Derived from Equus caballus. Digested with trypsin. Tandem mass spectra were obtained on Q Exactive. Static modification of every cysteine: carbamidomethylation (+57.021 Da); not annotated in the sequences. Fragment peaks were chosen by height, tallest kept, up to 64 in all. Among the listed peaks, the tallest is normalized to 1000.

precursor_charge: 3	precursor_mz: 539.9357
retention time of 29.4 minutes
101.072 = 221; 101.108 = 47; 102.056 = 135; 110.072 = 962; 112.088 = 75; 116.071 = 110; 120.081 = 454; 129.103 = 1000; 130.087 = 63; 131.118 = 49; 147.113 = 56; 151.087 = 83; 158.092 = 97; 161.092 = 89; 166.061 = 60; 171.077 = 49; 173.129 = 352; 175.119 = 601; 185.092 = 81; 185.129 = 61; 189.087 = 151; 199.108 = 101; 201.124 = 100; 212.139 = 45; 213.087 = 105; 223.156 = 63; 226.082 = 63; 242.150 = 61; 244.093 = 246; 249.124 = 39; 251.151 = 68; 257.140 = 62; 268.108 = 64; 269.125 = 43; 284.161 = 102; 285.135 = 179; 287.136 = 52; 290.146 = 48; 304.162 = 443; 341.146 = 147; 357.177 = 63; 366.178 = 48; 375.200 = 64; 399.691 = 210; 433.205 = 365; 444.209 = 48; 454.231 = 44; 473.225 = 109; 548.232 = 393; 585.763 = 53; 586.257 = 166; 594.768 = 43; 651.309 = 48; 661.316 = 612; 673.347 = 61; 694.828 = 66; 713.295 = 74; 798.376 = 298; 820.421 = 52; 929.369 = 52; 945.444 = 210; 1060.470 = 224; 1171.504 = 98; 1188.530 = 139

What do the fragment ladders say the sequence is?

With a charge of 3+, the precursor at m/z 539.9357 amounts to 1616.785 Da as a neutral molecule.

y series (read from the C-terminus; start 19.018, water plus a proton):
y1 175.119: +156.101 = R
y2 304.162: +129.043 = E
y3 433.205: +129.043 = E
y4 548.232: +115.027 = D
y5 661.316: +113.084 = L/I
y6 798.376: +137.060 = H
y7 945.444: +147.068 = F
y8 1060.470: +115.026 = D
y9 1188.530: +128.060 = Q
Whole peptide (MH+) minus the last y ion: 429.26 = a gap, left open

For the b series, read from the N-terminus and start from a proton (1.007):
b(n) 673.347: +672.340 = a gap, left open
b(n) 820.421: +147.074 = F

The steps fix <429.26>QDFHLDEER, where a mass stands for residues that they leave open. Read L as L or I.

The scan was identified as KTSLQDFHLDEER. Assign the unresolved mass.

429.26 = KTSL (calculated 429.259)
Peptide mass: 1616.779 Da (calculated).

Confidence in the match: secure, 99%
Interpreted peaks:
* 110.072 = imm H
* 661.316 = y5
* 175.119 = y1
* 120.081 = imm F
* 304.162 = y2
* 548.232 = y4
* 433.205 = y3
* 173.129 = internal SL-CO
* 798.376 = y6
* 244.093 = internal QD
* 1060.470 = y8
* 101.072 = imm Q
* 399.691 = y6++
* 945.444 = y7
* 285.135 = internal FH
* 586.257 = y9-NH3++
* 189.087 = internal TS
* 1188.530 = y9
* 102.056 = imm E
* 473.225 = y7++
* 201.124 = internal SL
* 1171.504 = y9-NH3
* 158.092 = y1-NH3
* 161.092 = internal TS-CO
* 112.088 = imm R-NH3
* 251.151 = internal HL
* 694.828 = y11++
* 223.156 = internal HL-CO
* 357.177 = internal LQD
* 257.140 = internal FH-CO
* 673.347 = b6
* 242.150 = internal LQ
* 585.763 = y9-H2O++
* 820.421 = b7
* 287.136 = y2-NH3
* 171.077 = internal TS-H2O
* 651.309 = y10++
* 366.178 = internal HLD
* 444.209 = internal SLQD
* 101.108 = a1
* 212.139 = b2-H2O
* 594.768 = y9++